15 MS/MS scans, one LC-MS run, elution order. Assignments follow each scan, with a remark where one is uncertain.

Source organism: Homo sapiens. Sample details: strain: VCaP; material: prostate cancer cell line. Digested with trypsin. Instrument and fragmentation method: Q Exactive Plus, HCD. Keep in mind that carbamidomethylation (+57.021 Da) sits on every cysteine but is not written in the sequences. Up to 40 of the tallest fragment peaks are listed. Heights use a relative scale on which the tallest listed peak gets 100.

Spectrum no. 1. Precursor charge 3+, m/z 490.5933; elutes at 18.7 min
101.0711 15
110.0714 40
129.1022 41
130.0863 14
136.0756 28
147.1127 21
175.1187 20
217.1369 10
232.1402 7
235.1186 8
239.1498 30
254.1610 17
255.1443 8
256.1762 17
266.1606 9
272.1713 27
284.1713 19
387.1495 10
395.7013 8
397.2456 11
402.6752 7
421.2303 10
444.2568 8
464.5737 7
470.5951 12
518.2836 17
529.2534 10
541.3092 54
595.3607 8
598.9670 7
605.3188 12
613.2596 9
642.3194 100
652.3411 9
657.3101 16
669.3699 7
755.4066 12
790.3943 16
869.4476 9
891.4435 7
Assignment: unassigned

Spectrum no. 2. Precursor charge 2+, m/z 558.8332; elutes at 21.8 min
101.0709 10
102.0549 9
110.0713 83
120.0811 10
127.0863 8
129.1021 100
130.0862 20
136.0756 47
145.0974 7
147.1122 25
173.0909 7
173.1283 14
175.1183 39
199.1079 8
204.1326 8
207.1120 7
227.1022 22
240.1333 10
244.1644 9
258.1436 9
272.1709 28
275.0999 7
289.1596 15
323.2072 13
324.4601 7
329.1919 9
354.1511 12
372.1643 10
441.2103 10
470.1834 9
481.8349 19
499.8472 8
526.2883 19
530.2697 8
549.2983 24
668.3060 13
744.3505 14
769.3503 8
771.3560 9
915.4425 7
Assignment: no reliable match

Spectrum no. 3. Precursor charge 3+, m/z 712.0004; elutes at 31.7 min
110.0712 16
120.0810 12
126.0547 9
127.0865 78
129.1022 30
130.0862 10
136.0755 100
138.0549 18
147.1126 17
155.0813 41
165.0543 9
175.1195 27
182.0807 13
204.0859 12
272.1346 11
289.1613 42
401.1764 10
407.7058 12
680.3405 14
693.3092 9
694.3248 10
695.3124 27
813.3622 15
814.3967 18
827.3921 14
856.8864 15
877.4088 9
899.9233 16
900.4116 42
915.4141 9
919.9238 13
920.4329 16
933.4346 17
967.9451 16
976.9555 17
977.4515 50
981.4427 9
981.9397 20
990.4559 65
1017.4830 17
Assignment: no confident match

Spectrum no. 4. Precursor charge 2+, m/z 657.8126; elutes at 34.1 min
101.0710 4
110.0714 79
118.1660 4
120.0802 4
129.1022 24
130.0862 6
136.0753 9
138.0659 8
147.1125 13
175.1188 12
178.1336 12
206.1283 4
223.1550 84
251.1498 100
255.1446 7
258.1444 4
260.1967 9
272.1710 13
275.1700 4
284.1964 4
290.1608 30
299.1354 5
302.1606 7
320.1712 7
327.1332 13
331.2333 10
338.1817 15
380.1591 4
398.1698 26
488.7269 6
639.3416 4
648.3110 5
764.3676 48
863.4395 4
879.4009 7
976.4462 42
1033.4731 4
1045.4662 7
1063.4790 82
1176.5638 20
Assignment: unassigned

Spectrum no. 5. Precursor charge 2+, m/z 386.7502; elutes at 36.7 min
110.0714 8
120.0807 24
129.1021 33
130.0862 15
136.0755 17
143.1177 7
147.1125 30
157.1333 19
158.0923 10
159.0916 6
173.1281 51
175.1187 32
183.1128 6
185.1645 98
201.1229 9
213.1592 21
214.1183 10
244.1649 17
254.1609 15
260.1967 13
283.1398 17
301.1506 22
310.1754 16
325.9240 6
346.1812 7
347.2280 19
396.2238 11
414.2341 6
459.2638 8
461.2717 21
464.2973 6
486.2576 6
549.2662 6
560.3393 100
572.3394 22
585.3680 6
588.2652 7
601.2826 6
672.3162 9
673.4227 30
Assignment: VIVNSLK, fairly high, 95%
Annotation:
110.0714 8 ?
120.0807 24 ?
129.1021 33 y1-H2O
130.0862 15 y1-NH3
136.0755 17 ?
143.1177 7 ?
147.1125 30 y1
157.1333 19 ?
158.0923 10 ?
159.0916 6 ?
173.1281 51 internal-SL-CO
175.1187 32 ?
183.1128 6 internal-SL-H2O
185.1645 98 a2
201.1229 9 internal-SL
213.1592 21 b2
214.1183 10 internal-VN
244.1649 17 ?
254.1609 15 ?
260.1967 13 y2
283.1398 17 internal-VNS-H2O
301.1506 22 internal-VNS
310.1754 16 ?
325.9240 6 ?
346.1812 7 ?
347.2280 19 y3
396.2238 11 ?
414.2341 6 internal-IVNS
459.2638 8 ?
461.2717 21 y4
464.2973 6 ?
486.2576 6 ?
549.2662 6 ?
560.3393 100 y5
572.3394 22 ?
585.3680 6 ?
588.2652 7 ?
601.2826 6 ?
672.3162 9 ?
673.4227 30 y6

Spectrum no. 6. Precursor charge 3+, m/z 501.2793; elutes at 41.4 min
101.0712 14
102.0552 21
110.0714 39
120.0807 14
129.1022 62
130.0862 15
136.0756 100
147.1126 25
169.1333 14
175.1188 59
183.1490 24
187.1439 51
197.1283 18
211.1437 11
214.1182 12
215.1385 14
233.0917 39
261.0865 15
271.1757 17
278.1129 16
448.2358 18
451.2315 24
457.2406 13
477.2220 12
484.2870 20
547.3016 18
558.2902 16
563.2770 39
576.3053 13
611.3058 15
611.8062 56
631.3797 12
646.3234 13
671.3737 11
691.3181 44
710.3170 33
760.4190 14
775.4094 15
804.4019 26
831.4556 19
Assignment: KLNDSIAEELNKK, fairly high, 90%
Annotation:
101.0712 14 ?
102.0552 21 Imm-E
110.0714 39 ?
120.0807 14 ?
129.1022 62 y1-H2O
130.0862 15 y1-NH3
136.0756 100 ?
147.1126 25 y1
169.1333 14 ?
175.1188 59 ?
183.1490 24 ?
187.1439 51 ?
197.1283 18 ?
211.1437 11 ?
214.1182 12 ?
215.1385 14 ?
233.0917 39 ?
261.0865 15 ?
271.1757 17 ?
278.1129 16 ?
448.2358 18 ?
451.2315 24 ?
457.2406 13 ?
477.2220 12 ?
484.2870 20 ?
547.3016 18 ?
558.2902 16 b5
563.2770 39 ?
576.3053 13 ?
611.3058 15 ?
611.8062 56 ?
631.3797 12 y5
646.3234 13 ?
671.3737 11 b6
691.3181 44 ?
710.3170 33 ?
760.4190 14 y6
775.4094 15 ?
804.4019 26 ?
831.4556 19 y7

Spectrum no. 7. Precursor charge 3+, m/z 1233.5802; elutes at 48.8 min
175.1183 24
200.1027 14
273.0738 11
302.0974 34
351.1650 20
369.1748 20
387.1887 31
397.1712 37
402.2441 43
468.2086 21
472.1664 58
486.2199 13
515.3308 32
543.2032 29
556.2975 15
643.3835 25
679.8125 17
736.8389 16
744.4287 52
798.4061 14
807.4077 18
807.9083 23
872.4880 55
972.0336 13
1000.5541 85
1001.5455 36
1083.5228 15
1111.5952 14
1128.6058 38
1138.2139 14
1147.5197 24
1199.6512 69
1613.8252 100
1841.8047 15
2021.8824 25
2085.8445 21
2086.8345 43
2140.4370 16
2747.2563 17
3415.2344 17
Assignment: unidentified

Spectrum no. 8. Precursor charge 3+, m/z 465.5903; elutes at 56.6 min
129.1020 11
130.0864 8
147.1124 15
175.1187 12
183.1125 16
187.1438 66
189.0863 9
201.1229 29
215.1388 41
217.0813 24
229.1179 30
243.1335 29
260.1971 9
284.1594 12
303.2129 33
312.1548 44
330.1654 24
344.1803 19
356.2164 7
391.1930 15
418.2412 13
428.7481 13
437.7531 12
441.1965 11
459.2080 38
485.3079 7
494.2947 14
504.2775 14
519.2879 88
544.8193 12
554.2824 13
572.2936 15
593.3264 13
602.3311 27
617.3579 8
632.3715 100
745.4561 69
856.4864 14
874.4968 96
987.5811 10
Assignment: no peptide assigned

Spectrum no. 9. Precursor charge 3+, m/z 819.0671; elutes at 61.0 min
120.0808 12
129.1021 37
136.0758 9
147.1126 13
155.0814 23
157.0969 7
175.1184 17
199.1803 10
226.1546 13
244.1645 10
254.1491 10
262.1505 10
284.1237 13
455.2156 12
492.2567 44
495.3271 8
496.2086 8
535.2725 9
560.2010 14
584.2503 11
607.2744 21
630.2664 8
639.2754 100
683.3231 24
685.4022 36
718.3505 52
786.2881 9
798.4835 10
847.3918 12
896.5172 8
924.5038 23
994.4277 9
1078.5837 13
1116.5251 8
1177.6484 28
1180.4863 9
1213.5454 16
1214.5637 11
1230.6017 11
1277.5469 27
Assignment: unassigned

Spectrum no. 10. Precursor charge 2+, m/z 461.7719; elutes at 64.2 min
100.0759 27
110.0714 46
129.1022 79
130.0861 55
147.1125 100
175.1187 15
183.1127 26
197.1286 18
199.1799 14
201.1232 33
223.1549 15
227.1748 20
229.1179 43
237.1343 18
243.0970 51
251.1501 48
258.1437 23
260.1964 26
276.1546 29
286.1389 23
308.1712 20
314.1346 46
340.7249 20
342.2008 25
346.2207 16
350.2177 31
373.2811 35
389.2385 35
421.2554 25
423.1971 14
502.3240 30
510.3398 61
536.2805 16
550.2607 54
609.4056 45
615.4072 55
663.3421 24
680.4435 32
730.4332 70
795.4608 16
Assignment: SLWYLIK, low, 60%
Annotation:
100.0759 27 ?
110.0714 46 ?
129.1022 79 y1-H2O
130.0861 55 y1-NH3
147.1125 100 y1
175.1187 15 ?
183.1127 26 b2-H2O
197.1286 18 ?
199.1799 14 ?
201.1232 33 b2
223.1549 15 ?
227.1748 20 ?
229.1179 43 ?
237.1343 18 ?
243.0970 51 ?
251.1501 48 ?
258.1437 23 ?
260.1964 26 y2
276.1546 29 ?
286.1389 23 ?
308.1712 20 ?
314.1346 46 ?
340.7249 20 ?
342.2008 25 ?
346.2207 16 ?
350.2177 31 ?
373.2811 35 y3
389.2385 35 ?
421.2554 25 ?
423.1971 14 ?
502.3240 30 ?
510.3398 61 ?
536.2805 16 ?
550.2607 54 b4
609.4056 45 ?
615.4072 55 ?
663.3421 24 b5
680.4435 32 ?
730.4332 70 ?
795.4608 16 ?

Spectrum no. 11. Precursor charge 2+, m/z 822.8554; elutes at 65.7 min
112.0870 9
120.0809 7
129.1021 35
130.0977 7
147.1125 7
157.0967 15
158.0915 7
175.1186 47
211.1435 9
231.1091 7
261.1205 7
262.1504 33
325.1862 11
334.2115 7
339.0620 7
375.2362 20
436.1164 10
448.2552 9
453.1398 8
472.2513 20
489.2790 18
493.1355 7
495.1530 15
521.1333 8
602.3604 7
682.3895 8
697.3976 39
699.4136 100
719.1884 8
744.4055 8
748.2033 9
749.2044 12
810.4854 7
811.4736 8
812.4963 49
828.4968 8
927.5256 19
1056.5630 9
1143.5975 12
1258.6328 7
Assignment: unknown

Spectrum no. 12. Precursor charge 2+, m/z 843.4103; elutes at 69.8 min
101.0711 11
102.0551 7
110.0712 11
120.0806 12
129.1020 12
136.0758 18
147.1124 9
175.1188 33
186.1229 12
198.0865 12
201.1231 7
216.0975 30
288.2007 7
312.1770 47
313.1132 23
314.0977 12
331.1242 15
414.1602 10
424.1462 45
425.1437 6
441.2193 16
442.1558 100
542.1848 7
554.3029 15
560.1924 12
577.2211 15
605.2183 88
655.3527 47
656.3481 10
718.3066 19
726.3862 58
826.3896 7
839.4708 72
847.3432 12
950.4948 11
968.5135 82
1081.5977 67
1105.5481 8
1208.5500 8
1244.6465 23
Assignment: no reliable match

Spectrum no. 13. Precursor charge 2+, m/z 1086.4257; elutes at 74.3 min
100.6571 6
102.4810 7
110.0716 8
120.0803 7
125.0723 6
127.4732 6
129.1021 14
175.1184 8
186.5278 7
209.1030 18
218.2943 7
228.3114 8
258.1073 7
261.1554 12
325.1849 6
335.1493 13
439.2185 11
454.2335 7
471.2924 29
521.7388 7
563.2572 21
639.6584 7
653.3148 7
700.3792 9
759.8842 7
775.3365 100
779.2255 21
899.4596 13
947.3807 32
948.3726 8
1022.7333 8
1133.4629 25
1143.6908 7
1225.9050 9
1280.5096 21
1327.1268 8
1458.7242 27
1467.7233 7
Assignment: no reliable match

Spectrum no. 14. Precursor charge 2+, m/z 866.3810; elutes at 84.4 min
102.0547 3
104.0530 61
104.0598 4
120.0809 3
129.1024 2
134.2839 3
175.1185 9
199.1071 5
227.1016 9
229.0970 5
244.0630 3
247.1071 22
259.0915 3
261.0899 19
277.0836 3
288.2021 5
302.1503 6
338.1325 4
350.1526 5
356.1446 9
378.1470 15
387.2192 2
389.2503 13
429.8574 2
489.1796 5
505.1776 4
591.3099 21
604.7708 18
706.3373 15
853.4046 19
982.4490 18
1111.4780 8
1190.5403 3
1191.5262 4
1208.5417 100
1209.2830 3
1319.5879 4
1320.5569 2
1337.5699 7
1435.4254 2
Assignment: not identified

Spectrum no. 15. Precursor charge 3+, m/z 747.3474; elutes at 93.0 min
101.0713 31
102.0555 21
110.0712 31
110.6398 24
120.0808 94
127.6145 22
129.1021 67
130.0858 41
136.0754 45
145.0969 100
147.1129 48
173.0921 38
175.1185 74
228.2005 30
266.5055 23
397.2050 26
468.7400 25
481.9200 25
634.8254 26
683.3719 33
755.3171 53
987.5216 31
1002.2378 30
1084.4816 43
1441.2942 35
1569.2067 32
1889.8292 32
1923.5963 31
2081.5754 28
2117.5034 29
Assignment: no reliable match